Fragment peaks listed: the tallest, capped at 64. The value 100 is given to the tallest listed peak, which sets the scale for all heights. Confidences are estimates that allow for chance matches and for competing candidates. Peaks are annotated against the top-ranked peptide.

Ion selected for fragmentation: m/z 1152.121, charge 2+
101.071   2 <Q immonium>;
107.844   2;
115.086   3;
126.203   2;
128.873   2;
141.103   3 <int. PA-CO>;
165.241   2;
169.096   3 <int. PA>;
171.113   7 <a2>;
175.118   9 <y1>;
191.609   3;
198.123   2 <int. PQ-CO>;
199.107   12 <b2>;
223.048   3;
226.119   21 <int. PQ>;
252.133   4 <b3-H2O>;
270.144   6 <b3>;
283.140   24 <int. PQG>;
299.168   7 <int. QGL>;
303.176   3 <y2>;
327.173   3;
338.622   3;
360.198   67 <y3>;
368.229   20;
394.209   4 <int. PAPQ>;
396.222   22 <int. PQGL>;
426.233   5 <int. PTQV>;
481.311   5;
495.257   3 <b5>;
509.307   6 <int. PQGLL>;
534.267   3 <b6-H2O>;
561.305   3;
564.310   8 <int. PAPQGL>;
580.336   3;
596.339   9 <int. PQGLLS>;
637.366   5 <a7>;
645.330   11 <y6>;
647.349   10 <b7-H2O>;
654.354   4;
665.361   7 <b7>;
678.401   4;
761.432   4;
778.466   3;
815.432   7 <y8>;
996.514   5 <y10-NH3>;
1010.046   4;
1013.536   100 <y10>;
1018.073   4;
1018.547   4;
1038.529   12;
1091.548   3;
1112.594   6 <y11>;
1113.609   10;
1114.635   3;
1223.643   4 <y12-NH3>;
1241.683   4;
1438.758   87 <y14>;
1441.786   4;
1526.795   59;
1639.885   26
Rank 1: TPAPQGLLSPTQVPTGLGLDGQR
Estimated confidence: 99%
Other contenders: nothing close
PTMs: none | Elemental formula: C100H167N29O33 | Calculated mass: 2302.2281 Da | Share of listed intensity explained: 70% | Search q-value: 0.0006 | Measured neutral mass: 2302.227 Da

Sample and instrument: Sample conditions: material: cells. Protease for the digest: trypsin. The instrument used was Orbitrap Fusion Lumos.